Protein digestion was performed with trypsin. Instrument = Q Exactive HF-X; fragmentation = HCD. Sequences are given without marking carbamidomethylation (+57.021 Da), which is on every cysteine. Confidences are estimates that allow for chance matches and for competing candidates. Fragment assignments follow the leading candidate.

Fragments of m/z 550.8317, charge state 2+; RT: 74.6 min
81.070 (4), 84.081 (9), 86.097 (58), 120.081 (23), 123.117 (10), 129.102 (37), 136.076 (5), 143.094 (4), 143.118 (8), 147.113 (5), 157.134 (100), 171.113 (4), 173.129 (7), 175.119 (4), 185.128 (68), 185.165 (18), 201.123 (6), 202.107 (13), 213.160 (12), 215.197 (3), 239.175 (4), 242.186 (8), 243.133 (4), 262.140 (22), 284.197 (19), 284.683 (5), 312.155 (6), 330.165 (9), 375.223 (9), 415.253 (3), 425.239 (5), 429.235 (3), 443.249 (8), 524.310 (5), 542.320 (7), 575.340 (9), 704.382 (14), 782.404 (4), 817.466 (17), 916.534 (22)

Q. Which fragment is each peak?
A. imm K-NH3 = 84.081, imm L/I = 86.097, a2 = 157.134, int SL-CO = 173.129, b2 = 185.128, int IV-CO = 185.165, int SL = 201.123, int IV = 213.160, int LK = 242.186, int LE = 243.133, y2 = 262.140, b3 = 284.197, int LES-H2O = 312.155, int LES = 330.165, y3 = 375.223, int VLES = 429.235, int LESL = 443.249, precursor-NH3++ = 542.320, y5 = 575.340, y6 = 704.382, y7 = 817.466, y8 = 916.534

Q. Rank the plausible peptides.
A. AIVLESLLKD
Confidence: 0.99

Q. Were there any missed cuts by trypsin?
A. 1 in total, after K9.